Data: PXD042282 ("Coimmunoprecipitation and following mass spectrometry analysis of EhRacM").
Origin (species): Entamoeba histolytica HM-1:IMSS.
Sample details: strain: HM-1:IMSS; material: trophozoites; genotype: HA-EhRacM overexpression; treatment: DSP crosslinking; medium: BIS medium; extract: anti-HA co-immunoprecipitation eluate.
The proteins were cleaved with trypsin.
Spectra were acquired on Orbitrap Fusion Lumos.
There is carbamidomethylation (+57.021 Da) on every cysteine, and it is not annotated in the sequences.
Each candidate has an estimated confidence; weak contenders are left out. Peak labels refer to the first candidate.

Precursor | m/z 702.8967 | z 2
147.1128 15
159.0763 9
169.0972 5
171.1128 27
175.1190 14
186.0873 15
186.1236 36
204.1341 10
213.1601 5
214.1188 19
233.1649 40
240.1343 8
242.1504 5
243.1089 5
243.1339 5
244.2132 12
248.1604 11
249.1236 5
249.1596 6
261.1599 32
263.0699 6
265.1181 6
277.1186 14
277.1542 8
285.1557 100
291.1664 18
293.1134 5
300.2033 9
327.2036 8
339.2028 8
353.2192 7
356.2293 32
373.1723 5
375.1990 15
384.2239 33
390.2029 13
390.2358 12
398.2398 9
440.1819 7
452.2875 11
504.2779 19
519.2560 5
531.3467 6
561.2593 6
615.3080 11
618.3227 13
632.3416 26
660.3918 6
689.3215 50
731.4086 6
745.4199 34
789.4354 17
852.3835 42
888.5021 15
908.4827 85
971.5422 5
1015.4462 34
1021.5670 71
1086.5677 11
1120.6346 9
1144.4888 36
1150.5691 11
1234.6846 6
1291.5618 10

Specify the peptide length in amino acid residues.
The peptide is 13 residues long.

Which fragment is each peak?
y1 +K = 147.1128, y2 +G = 204.1341, y3 +S = 291.1664, y4 +V = 390.2358, y5 +N = 504.2779, y6 +Q = 632.3416, y7 +I = 745.4199, y8 +Y = 908.4827, y9 +I = 1021.5670, y10 +V = 1120.6346, y11 +N = 1234.6846, b2 +VA = 171.1128, b3 +N = 285.1557, b4 +V = 384.2239, y2-H2O = 186.1236, y6-NH3 = 615.3080, a4 = 356.2293, internal AN = 186.0873, internal VI = 213.1601, internal NV = 214.1188, internal IQ = 242.1504, internal QN = 243.1089, internal IY-CO = 249.1596, internal IY = 277.1542, internal NVI = 327.2036, internal ANVI = 398.2398, internal YIQN = 519.2560

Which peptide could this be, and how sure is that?
VANVIYIQNVSGK
Confidence: 0.99
Could also be: nothing close
Probably mixed in: IFEYYGAADAER/2 at m/z 702.83, with y1 = 175.1190, b2 = 261.1599, y3 = 375.1990, b3 = 390.2029, y5 = 561.2593, y7 = 689.3215, y8 = 852.3835, y9 = 1015.4462, y10 = 1144.4888, y11 = 1291.5618